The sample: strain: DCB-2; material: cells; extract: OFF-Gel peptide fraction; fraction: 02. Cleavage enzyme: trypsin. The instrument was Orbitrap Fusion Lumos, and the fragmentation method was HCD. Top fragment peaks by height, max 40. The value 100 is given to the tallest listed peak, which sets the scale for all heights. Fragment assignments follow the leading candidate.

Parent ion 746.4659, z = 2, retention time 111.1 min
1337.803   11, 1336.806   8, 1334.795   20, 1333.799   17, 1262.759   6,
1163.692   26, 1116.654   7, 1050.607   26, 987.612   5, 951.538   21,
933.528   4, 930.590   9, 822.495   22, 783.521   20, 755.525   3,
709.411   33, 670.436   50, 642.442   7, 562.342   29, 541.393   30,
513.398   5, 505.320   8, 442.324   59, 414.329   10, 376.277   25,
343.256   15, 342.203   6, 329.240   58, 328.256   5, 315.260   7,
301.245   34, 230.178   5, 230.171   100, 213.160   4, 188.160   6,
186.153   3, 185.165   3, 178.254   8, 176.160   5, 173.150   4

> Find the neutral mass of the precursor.
1490.917 Da, where the mass equals 2 times (m/z − 1.00728).

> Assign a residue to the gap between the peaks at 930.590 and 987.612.
The spacing comes out at 57.022. That corresponds to glycine (G), residue mass 57.021.

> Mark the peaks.
| m/z | ion |
|---|---|
| 376.28 | y1 +K[TMT6plex] |
| 505.32 | y2 +E |
| 562.34 | y3 +G |
| 709.41 | y4 +F |
| 822.50 | y5 +I |
| 951.54 | y6 +E |
| 1050.61 | y7 +V |
| 1163.69 | y8 +I |
| 329.24 | b1 +[TMT6plex]-V |
| 442.32 | b2 +I |
| 541.39 | b3 +V |
| 670.44 | b4 +E |
| 783.52 | b5 +I |
| 930.59 | b6 +F |
| 987.61 | b7 +G |
| 1116.65 | b8 +E |
| 933.53 | y6-H2O |
| 301.25 | a1 |
| 414.33 | a2 |
| 513.40 | a3 |
| 642.44 | a4 |
| 755.53 | a5 |
| 185.17 | internal IV-CO |
| 213.16 | internal IV |
| 342.20 | internal IVE |
| 230.17 | cleaved tag |

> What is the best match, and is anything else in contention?
[TMT6plex]-VIVEIFGEK[TMT6plex] (prob. 99%)

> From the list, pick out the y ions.
y1, y2, y3, y4, y5, y6, y7 and y8.

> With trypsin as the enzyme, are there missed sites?
There are none.